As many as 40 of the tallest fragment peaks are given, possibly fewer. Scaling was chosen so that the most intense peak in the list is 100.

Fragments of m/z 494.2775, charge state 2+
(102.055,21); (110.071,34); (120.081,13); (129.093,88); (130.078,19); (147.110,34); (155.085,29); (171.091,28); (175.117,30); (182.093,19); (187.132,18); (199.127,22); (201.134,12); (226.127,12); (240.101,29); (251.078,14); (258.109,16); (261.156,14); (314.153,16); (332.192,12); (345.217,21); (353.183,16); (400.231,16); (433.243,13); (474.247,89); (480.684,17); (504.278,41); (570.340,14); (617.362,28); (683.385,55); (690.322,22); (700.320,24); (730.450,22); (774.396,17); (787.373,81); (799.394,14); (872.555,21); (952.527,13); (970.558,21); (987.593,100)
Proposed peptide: EQLIATANK
Conf.: almost certain
Other contenders: -
Precursor mass error: +0.8 ppm
Matched intensity: 22%
Backbone bonds with an ion: 7 of 8
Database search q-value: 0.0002
Neutral mass: 986.540 Da
Order not fixed by the main ion series: E1-Q2
Ions assigned: 102.06 is a(1) | 147.11 is y(1) | 240.10 is b(2)-H2O | 258.11 is b(2) | 261.16 is y(2) | 332.19 is y(3) | 353.18 is b(3)-H2O | 433.24 is y(4) | 504.28 is y(5) | 617.36 is y(6) | 730.45 is y(7)

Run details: Proteolysis: trypsin.